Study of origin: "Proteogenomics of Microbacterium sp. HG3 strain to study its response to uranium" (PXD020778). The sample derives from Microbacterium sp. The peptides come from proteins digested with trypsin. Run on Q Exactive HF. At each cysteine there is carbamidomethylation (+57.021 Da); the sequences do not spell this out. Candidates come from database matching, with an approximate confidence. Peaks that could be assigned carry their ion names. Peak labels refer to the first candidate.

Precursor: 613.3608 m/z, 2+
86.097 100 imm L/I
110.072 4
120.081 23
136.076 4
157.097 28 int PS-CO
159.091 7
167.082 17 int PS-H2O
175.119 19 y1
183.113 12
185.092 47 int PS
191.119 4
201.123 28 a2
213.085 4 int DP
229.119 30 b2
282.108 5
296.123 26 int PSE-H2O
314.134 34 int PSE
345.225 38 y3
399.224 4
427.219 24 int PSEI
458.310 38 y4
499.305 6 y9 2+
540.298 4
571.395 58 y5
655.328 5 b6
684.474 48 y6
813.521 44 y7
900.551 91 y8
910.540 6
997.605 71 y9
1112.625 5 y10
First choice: IDPSEIILGLR
Chance of being right: 99%
Lower-ranked matches: -
Modified residues: none; Precursor mass error: -0.6 ppm; Matched intensity: 91%; Cleavages seen: 9 of 10; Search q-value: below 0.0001